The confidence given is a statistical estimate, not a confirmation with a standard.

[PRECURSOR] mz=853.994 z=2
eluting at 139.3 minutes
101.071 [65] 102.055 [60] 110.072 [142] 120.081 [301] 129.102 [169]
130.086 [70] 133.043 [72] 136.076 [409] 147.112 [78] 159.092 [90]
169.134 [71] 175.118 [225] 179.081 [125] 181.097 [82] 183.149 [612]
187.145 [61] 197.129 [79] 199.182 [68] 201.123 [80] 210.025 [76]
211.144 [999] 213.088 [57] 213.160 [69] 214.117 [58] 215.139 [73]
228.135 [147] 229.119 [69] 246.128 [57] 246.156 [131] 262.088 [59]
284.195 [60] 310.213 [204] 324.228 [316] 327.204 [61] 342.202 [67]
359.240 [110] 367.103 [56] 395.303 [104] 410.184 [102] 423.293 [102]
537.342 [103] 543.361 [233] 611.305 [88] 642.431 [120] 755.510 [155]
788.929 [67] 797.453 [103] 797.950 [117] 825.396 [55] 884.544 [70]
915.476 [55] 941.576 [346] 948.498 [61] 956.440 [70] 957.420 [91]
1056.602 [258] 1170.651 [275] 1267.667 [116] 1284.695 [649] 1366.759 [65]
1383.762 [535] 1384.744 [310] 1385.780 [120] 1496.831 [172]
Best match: LPIVNDNGELVALIAR - 98%
PTMs: none
Formula: C76H131N21O23
Theoretical neutral mass: 1705.9727 Da
Share of listed intensity explained: 62%
Bond coverage: 13 of 15
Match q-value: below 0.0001
Measured neutral mass: 1705.973 Da
Annotated peaks: 102.055 imm. E, 175.118 y_1, 183.149 a_2, 211.144 b_2, 213.160 internal-IV, 214.117 internal-VN, 246.156 y_2, 284.195 internal-LVA, 310.213 internal-PIV, 324.228 b_3, 327.204 internal-IVN, 342.202 internal-ELV, 359.240 y_3, 395.303 a_4, 423.293 b_4, 537.342 b_5, 543.361 y_5, 642.431 y_6, 755.510 y_7, 788.929 y_15-NH3++, 797.453 y_15++, 797.950 y_15++ isotope, 884.544 y_8, 941.576 y_9, 1170.651 y_11, 1267.667 y_12-NH3, 1284.695 y_12, 1383.762 y_13, 1496.831 y_14

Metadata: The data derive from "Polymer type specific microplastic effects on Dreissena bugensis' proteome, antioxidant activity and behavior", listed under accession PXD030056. The sample analysed here came from Dreissena rostriformis bugensis. Protein cleavage by trypsin. Mass spectrometer used: Q Exactive HF-X.